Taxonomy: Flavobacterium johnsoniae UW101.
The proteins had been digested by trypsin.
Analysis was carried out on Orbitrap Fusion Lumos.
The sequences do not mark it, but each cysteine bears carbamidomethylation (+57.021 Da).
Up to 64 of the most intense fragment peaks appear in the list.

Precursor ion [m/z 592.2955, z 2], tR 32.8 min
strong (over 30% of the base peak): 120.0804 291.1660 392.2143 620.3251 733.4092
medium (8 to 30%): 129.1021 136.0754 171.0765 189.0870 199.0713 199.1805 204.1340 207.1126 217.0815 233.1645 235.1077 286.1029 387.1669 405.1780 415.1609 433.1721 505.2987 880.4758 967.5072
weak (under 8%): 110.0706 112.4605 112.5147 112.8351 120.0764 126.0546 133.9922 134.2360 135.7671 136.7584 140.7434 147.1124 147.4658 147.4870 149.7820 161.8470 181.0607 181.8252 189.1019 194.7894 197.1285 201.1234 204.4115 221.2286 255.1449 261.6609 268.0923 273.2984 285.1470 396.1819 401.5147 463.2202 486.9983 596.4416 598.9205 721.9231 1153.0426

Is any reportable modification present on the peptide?
No reportable modification.

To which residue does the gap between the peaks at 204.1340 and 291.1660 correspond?
Gap of 87.0320 observed, consistent with residue mass 87.0320 for serine (S).

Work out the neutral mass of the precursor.
Subtract 1.00728 from the m/z and multiply the result by 2: 1182.576 Da.

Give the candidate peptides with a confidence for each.
- ESSFIDITSGK: confident, 99%

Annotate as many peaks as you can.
{"120.0804": "immonium F", "129.1021": "y1-H2O", "147.1124": "y1", "189.0870": "a2", "199.0713": "b2-H2O", "204.1340": "y2", "207.1126": "int. SF-CO", "217.0815": "b2", "235.1077": "int. SF", "286.1029": "b3-H2O", "291.1660": "y3", "392.2143": "y4", "433.1721": "b4-H2O", "463.2202": "int. SFID", "505.2987": "y5", "620.3251": "y6", "733.4092": "y7", "880.4758": "y8", "967.5072": "y9"}

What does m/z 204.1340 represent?
m/z 204.1340 = y2; the last 2 residues (GK), charge 1+.